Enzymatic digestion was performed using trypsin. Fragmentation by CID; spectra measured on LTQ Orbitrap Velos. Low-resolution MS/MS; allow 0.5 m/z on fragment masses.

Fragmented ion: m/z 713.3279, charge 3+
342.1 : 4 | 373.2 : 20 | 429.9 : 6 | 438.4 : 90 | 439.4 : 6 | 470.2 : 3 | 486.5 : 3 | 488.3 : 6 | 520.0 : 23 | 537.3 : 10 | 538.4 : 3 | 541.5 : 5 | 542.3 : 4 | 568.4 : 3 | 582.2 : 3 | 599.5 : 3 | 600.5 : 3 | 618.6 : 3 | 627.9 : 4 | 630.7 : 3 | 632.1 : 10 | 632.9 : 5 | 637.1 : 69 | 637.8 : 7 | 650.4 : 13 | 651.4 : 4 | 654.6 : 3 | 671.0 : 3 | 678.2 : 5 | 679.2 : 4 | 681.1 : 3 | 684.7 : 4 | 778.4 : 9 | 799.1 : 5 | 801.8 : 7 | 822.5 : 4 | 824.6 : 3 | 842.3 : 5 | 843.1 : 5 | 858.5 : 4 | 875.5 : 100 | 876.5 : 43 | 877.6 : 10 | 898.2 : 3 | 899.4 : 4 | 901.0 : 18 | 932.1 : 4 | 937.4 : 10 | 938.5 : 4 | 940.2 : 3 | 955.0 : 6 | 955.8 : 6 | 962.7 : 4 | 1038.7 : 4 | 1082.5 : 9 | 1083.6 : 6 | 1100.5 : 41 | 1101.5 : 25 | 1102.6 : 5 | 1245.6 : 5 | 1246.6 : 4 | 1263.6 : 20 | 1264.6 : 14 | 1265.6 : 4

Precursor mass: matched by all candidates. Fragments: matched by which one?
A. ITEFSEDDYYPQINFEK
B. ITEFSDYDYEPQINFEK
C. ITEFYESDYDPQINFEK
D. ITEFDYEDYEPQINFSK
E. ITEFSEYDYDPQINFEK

Choice A, ITEFSEDDYYPQINFEK.

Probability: 99%
Marked peaks: 875.5 (y7), 438.4 (y7(2+)), 876.5 (y7 iso1), 1100.5 (b9), 1101.5 (b9 iso1), 520.0 (y8(2+)), 1263.6 (b10), 1264.6 (b10 iso1), 650.4 (y5), 937.4 (b8), 537.3 (y4), 632.1 (b10(2+)), 778.4 (y6), 1082.5 (b9-H2O), 1083.6 (b9-H2O iso1), 651.4 (y5 iso1), 822.5 (b7), 1038.7 (y8), 938.5 (b8 iso1), 932.1 (b15(2+)), 898.2 (y14(2+)), 538.4 (y4 iso1), 824.6 (y13(2+))